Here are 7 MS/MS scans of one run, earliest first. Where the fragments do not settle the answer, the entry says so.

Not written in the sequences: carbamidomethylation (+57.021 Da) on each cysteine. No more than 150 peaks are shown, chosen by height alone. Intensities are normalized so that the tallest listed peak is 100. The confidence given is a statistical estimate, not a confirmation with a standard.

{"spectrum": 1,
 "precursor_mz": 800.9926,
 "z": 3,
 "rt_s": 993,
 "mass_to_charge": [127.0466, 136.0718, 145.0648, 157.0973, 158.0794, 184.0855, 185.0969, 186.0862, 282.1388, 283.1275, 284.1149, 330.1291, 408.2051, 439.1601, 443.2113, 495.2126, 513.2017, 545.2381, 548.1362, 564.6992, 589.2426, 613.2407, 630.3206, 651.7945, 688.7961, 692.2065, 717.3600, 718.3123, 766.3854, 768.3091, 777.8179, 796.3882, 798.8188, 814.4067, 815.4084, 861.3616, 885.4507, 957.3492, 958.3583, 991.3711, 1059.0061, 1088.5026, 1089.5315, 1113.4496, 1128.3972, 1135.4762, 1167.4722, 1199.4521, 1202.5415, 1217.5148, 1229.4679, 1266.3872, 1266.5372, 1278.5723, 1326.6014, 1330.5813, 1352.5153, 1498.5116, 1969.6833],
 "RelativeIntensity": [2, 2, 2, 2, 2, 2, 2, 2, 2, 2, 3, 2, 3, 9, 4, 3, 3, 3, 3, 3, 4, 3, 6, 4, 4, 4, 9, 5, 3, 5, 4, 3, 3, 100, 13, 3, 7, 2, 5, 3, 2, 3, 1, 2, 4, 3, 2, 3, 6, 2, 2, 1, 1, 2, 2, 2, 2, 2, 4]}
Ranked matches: {"M[Oxidation]YQGAGADM[Oxidation]GGGADDSAPSGGSGAGPK": 0.90}
Fragment matches:
630.3206  y8
717.3600  y9
814.4067  y10
885.4507  y11
1202.5415  y14
1330.5813  y16
439.1601  b3
957.3492  b9
1128.3972  b12
1199.4521  b13
796.3882  y10-H2O
1498.5116  b16-H2O
186.0862  int QG
815.4084  y10 isotope

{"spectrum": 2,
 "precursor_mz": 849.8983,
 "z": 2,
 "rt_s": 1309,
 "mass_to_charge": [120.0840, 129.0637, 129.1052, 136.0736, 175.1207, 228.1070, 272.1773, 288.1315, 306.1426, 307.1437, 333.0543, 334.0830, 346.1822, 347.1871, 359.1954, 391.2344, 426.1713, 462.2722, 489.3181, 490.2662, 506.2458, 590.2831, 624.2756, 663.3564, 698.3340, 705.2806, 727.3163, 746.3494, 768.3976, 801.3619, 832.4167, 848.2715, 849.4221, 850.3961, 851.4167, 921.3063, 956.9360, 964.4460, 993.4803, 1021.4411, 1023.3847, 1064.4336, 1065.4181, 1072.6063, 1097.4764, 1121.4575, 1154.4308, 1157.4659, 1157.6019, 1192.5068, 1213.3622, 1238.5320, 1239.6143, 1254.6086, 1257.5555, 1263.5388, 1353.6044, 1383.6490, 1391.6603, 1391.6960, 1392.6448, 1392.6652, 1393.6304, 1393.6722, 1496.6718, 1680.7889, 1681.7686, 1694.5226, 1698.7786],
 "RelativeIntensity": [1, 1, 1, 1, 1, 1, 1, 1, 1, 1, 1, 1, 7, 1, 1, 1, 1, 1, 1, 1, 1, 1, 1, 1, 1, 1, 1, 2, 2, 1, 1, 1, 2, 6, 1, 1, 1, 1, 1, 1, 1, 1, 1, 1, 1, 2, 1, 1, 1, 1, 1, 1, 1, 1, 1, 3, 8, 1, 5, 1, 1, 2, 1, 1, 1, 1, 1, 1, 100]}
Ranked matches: {"GTFIAAGGYDREDGNR": 0.60}
Fragment matches:
175.1207  y1
346.1822  y3
746.3494  y6
1393.6304  y13
306.1426  b3
490.2662  b5
1353.6044  b13
1064.4336  y9-NH3
1121.4575  y10-NH3
1192.5068  y11-NH3
1263.5388  y12-NH3
288.1315  b3-H2O
1392.6448  b14-H2O
462.2722  a5
1698.7786  precursor
136.0736  imm(Y)
347.1871  y3 isotope

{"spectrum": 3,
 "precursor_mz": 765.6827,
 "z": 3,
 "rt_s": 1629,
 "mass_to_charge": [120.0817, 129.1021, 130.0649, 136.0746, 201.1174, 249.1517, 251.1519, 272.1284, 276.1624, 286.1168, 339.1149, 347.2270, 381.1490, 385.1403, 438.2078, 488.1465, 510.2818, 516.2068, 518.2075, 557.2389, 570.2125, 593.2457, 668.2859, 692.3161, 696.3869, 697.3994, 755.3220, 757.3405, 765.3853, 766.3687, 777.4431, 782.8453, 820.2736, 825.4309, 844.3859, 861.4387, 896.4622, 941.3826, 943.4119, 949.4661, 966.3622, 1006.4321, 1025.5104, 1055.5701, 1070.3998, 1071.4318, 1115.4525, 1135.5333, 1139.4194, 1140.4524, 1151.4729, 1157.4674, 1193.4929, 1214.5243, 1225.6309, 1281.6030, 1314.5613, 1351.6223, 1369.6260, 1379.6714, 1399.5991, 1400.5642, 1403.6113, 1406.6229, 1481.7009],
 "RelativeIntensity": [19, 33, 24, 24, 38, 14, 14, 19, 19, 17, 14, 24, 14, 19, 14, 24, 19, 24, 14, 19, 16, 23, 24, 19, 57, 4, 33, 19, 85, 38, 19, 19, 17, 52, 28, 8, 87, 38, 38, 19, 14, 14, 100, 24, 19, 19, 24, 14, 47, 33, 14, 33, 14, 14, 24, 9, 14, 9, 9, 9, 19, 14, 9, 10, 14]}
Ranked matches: {"IHCQESGEESLEAESVYSLK": 0.99}
Fragment matches:
347.2270  y3
696.3869  y6
825.4309  y7
896.4622  y8
1025.5104  y9
1225.6309  y11
251.1519  b2
668.2859  b5
755.3220  b6
941.3826  b8
1070.3998  b9
1157.4674  b10
1399.5991  b12
129.1021  y1-H2O
1139.4194  b10-H2O
136.0746  imm(Y)

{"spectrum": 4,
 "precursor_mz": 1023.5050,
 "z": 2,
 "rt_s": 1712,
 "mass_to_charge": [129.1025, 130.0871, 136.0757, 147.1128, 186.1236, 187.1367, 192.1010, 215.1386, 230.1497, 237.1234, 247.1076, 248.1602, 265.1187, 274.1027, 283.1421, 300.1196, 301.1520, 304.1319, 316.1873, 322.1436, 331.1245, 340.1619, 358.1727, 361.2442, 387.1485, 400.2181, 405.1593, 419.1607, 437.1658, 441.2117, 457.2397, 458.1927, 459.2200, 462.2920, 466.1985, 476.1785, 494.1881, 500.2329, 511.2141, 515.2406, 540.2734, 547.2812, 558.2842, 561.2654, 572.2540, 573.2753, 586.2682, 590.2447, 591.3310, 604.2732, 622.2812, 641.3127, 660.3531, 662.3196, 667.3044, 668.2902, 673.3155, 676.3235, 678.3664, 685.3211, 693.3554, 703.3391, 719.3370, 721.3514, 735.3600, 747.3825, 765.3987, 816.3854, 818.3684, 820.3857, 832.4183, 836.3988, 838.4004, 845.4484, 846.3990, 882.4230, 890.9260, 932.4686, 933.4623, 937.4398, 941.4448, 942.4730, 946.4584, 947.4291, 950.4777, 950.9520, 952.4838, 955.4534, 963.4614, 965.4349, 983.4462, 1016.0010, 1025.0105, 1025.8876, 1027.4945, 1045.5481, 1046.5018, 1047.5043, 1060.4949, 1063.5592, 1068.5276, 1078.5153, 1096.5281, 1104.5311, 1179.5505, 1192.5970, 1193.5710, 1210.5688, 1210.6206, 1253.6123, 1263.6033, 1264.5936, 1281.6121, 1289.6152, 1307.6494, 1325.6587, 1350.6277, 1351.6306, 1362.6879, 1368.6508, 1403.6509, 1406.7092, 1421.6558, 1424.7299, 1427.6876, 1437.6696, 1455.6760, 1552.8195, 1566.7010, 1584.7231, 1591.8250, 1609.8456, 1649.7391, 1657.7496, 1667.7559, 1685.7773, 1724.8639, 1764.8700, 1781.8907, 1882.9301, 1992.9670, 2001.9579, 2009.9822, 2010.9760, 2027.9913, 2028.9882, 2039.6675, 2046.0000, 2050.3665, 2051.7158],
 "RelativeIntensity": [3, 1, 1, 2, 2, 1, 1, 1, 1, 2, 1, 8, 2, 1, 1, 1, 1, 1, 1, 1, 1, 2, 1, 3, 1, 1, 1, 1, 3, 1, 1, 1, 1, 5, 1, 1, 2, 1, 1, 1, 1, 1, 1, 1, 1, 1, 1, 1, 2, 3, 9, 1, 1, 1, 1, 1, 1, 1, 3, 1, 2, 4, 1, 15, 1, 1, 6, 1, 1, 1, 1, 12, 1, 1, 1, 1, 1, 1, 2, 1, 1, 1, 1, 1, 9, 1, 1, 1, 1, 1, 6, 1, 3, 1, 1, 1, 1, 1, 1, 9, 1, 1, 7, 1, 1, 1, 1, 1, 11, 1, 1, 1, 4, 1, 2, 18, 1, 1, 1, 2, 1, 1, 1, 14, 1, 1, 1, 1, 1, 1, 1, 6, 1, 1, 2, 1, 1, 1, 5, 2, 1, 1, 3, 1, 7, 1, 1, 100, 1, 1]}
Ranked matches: {"YTGDGKVDFLNASSETITK": 0.99}
Fragment matches:
147.1128  y1
248.1602  y2
361.2442  y3
462.2920  y4
591.3310  y5
678.3664  y6
765.3987  y7
950.4777  y9
1063.5592  y10
1210.6206  y11
1325.6587  y12
1424.7299  y13
1552.8195  y14
1609.8456  y15
1724.8639  y16
1781.8907  y17
1882.9301  y18
265.1187  b2
322.1436  b3
437.1658  b4
494.1881  b5
622.2812  b6
721.3514  b7
983.4462  b9
1096.5281  b10
1210.5688  b11
1281.6121  b12
641.3127  b12++
1368.6508  b13
1455.6760  b14
1584.7231  b15
1685.7773  b16
129.1025  y1-H2O
130.0871  y1-NH3
230.1497  y2-H2O
660.3531  y6-H2O
747.3825  y7-H2O
932.4686  y9-H2O
1045.5481  y10-H2O
1307.6494  y12-H2O
1406.7092  y13-H2O
1591.8250  y15-H2O
1764.8700  y17-NH3
247.1076  b2-H2O
304.1319  b3-H2O
419.1607  b4-H2O
476.1785  b5-H2O
604.2732  b6-H2O
703.3391  b7-H2O
818.3684  b8-H2O
965.4349  b9-H2O
1078.5153  b10-H2O
1263.6033  b12-H2O
1264.5936  b12-NH3
1350.6277  b13-H2O
1437.6696  b14-H2O
719.3370  b14-H2O++
1566.7010  b15-H2O
1667.7559  b16-H2O
890.9260  b17-H2O++
941.4448  b18-H2O++
237.1234  a2
693.3554  a7
955.4534  a9
1253.6123  a12
1427.6876  a14
2046.0000  precursor
186.1236  int GK
215.1386  int TI
274.1027  int TGD
301.1520  int DGK
316.1873  int TIT
331.1245  int TGDG
358.1727  int GDGK
400.2181  int DGKV
405.1593  int SSET
136.0757  imm(Y)
1351.6306  b13-H2O isotope

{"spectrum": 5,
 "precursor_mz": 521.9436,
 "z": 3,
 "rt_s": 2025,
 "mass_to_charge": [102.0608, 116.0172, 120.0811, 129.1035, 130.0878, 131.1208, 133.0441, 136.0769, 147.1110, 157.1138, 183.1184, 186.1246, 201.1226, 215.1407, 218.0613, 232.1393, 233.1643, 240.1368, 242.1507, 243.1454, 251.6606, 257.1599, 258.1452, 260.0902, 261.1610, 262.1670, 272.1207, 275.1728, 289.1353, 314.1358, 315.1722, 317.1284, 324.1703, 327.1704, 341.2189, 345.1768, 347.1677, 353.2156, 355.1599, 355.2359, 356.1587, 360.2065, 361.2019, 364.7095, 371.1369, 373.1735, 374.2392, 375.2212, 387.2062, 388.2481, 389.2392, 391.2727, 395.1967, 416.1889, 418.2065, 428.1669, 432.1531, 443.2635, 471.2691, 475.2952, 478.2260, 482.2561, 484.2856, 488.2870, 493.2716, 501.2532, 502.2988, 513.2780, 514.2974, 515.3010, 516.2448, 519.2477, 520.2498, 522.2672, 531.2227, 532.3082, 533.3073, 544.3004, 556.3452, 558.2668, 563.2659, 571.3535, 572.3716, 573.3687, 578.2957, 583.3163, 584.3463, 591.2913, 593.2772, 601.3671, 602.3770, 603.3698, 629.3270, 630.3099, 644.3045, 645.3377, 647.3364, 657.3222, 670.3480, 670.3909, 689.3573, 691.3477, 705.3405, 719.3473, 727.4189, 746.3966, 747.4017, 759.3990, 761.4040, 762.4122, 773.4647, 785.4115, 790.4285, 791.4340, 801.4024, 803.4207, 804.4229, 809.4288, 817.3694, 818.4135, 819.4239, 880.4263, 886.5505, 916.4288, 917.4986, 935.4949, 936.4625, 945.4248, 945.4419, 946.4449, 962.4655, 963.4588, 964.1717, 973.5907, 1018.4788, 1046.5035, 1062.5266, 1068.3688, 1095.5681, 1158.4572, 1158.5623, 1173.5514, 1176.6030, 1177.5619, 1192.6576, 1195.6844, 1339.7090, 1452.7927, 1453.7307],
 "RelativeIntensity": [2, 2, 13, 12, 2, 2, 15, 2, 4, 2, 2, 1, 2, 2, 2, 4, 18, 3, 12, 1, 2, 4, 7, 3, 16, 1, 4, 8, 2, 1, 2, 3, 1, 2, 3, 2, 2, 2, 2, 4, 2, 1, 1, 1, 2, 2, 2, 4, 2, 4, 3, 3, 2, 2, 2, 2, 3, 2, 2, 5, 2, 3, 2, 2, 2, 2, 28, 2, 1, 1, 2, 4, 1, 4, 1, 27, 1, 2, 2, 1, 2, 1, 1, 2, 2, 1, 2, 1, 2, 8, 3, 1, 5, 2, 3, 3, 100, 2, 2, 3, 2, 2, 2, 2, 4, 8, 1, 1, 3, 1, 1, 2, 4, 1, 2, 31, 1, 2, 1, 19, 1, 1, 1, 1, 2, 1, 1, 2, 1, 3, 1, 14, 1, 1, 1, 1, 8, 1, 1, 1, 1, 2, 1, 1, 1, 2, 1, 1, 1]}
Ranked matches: {"FIIQVCGVDGSIQK": 0.99}
Fragment matches:
147.1110  y1
275.1728  y2
388.2481  y3
475.2952  y4
532.3082  y5
647.3364  y6
324.1703  y6++
746.3966  y7
803.4207  y8
963.4588  y9
1062.5266  y10
261.1610  b2
374.2392  b3
502.2988  b4
601.3671  b5
761.4040  b6
818.4135  b7
917.4986  b8
129.1035  y1-H2O
130.0878  y1-NH3
257.1599  y2-H2O
258.1452  y2-NH3
514.2974  y5-H2O
629.3270  y6-H2O
630.3099  y6-NH3
315.1722  y6-H2O++
785.4115  y8-H2O
945.4419  y9-H2O
946.4449  y9-NH3
1173.5514  y11-NH3
243.1454  b2-H2O
484.2856  b4-H2O
584.3463  b5-NH3
801.4024  b7-NH3
1158.5623  b11-H2O
233.1643  a2
790.4285  a7
201.1226  int SI
218.0613  int CG
242.1507  int IQ
317.1284  int VCG
341.2189  int IQV
355.2359  int IIQ
373.1735  int DGSI
432.1531  int CGVD
120.0811  imm(F)
133.0441  imm(C(cam))
262.1670  b2 isotope
533.3073  y5 isotope
747.4017  y7 isotope
762.4122  b6 isotope
791.4340  a7 isotope
804.4229  y8 isotope
819.4239  b7 isotope

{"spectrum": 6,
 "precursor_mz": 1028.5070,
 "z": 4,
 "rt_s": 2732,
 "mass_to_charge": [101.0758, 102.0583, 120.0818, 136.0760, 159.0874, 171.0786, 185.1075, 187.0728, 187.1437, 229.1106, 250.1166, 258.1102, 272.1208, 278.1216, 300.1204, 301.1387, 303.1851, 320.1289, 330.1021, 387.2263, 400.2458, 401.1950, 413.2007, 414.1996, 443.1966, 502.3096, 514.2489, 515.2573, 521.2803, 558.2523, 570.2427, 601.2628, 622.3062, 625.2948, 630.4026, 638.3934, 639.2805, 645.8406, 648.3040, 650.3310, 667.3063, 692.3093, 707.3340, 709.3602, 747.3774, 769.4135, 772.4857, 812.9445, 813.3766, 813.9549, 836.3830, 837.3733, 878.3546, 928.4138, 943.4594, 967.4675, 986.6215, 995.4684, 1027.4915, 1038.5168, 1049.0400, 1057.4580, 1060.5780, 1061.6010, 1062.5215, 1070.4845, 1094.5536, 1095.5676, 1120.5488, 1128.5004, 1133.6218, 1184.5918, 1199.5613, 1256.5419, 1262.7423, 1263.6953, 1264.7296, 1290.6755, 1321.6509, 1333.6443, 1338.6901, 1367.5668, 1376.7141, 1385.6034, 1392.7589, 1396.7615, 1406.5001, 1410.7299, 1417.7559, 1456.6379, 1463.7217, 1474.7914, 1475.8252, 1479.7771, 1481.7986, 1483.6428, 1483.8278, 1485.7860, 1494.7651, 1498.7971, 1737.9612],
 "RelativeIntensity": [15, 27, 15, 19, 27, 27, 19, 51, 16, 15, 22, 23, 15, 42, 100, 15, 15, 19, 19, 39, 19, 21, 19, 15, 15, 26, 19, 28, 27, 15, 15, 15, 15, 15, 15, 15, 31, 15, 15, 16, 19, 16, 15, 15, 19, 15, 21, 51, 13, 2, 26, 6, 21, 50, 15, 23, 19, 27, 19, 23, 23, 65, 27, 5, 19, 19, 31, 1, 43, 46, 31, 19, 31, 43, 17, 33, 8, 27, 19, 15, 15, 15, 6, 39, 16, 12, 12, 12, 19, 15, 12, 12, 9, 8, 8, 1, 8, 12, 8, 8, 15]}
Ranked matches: {"LAYDGFLSQVPILPGHVYAINDALSAEGAAEDYETCLK": 0.90}
Fragment matches:
521.2803  y4
650.3310  y5
813.3766  y6
928.4138  y7
1057.4580  y8
1128.5004  y9
1256.5419  y11
1385.6034  y12
1456.6379  y13
667.3063  b6
995.4684  b9
1094.5536  b10
1417.7559  b13
1367.5668  y12-H2O
258.1102  int AEG
414.1996  int AIND
120.0818  imm(F)
136.0760  imm(Y)

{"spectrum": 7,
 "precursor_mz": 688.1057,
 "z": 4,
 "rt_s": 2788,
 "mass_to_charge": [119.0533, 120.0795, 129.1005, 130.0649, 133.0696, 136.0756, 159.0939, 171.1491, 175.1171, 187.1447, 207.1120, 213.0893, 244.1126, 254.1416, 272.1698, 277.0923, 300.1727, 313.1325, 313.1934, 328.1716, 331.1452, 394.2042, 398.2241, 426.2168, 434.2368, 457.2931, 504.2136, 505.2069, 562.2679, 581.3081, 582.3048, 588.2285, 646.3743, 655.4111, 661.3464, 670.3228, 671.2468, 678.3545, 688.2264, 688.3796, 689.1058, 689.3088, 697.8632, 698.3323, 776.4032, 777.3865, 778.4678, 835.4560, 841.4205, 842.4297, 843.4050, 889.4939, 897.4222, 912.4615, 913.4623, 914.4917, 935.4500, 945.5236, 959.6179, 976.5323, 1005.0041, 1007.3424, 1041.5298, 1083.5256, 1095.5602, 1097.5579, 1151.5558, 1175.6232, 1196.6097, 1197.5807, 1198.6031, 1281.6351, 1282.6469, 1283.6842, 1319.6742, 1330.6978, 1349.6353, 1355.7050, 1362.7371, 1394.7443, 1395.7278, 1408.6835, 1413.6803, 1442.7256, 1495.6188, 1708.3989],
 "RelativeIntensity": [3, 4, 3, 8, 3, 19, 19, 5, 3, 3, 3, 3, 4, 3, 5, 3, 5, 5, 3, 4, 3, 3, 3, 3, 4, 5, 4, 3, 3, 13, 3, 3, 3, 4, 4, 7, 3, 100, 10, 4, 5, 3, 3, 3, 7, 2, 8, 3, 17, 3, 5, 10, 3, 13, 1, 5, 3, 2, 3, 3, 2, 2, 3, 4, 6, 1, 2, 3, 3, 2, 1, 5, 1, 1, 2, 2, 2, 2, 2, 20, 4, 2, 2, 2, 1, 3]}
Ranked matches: {"VVNTNAVHM[Oxidation]LWIWGSLAYPFTSAR": 0.90}
Fragment matches:
175.1171  y1
434.2368  y4
581.3081  y5
678.3545  y6
841.4205  y7
912.4615  y8
835.4560  b8
1095.5602  b10
1281.6351  b11
1394.7443  b12
697.8632  b12++
171.1491  a2
300.1727  int LW
120.0795  imm(F)
136.0756  imm(Y)
159.0939  imm(W)
842.4297  y7 isotope
913.4623  y8 isotope
1282.6469  b11 isotope

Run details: Sampled organism(s): Cucumis melo var. momordica. The study characterises the proteome of extracellular vesicles isolated from melon phloem sap and asks how it changes in response to aphid infestation. Vesicle samples from aphid-infested and non-infested plants were analysed; each run holds two pooled samples, with two runs per condition. Sample details: material: phloem sap extracellular vesicles. Cleavage enzyme: trypsin. Instrument = TripleTOF 5600.